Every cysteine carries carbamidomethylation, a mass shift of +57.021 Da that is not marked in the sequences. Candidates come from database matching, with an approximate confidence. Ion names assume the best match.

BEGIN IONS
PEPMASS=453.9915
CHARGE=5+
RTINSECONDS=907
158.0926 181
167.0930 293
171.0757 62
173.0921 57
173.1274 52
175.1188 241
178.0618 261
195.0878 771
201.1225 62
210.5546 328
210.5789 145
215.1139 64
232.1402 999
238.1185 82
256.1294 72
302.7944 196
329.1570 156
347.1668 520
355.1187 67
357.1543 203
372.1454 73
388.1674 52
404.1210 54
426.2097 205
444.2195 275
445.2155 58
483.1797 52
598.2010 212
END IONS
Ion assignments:
175.1188,y1
232.1402,y2
347.1668,y3
444.2195,y4
195.0878,b2
355.1187,b3
178.0618,b3^2+
483.1797,b4
598.2010,b5
158.0926,y1-NH3
215.1139,y2-NH3
329.1570,y3-H2O
426.2097,y4-H2O
167.0930,a2
238.1185,int(PGT-H2O)
256.1294,int(PGT)
404.1210,int(CQD)
Sequence: GHCQDINECRHPGTCPDGR
ID confidence: high, 90%
Formula: C87H136N34O32S3
Theoretical neutral mass: 2264.9222 Da
Precursor error: -0.5 ppm
Protein: Latent-transforming growth factor beta-binding protein 2 (LTBP2, Q14767)
Position in protein: 966-984
Organism: Homo sapiens
Measured neutral mass: 2264.921 Da
Residues the ladder does not order: G1-H2, I6-C15

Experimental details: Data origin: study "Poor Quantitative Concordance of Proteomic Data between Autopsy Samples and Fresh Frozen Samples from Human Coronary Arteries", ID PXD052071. Sample source (organism): Homo sapiens. Sample conditions: material: left anterior descending coronary artery, distal segment. The protease used was trypsin. The spectra come from Q Exactive HF, and fragmentation was by HCD.